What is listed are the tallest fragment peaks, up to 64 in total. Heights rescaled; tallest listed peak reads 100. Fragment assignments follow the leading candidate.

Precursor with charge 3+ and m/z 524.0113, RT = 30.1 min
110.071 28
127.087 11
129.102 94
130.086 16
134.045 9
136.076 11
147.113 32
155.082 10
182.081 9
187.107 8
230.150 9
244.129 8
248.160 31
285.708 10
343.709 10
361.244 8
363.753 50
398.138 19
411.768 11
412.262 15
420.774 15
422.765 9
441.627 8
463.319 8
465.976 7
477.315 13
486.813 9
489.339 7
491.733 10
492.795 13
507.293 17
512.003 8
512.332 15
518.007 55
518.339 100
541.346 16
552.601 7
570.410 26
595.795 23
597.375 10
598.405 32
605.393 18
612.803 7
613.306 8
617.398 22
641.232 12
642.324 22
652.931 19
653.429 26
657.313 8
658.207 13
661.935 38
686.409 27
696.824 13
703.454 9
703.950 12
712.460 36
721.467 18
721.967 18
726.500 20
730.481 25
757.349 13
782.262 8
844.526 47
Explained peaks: y1 = 147.113, y2 = 248.160, y3 = 361.244, y4 = 489.339, y5 = 617.398, y6 = 730.481, y7 = 844.526, y7^2+ = 422.765, y8^2+ = 486.813, b5 = 598.405, b6 = 726.500, b6^2+ = 363.753, b7^2+ = 420.774, b8^2+ = 477.315, b9^2+ = 541.346, b10^2+ = 605.393, b11^2+ = 661.935, b12^2+ = 712.460, y1-18 = 129.102, y1-17 = 130.086, y2-18 = 230.150, b2-17^2+ = 127.087, b7-18^2+ = 411.768, b7-17^2+ = 412.262, b11-18^2+ = 652.931, b12-18^2+ = 703.454, b12-17^2+ = 703.950, a5 = 570.410, precursor-18^3+ = 518.007, precursor-17^3+ = 518.339, b11-18^2+ iso1 = 653.429
Interpretation: RLKSIKNIQKITK (confidence 99%)
Modified residues: none
Formula: C70H132N22O18
Theoretical neutral mass: 1569.0090 Da
Precursor mass error: +2.0 ppm
Intensity explained: 67%
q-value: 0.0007
Protein match: ATP synthase F(1) complex subunit gamma, mitochondrial (ATP5F1C, P36542)
Observed mass: 1569.012 Da
Order not fixed by the main ion series: R1-I5

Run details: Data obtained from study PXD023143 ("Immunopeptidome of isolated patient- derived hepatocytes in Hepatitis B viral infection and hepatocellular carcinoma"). The sample was obtained from Homo sapiens. Keep in mind that nobody digested this sample with a protease before measuring it. For these measurements the instrument was Orbitrap Fusion Lumos and fragmentation was done by HCD.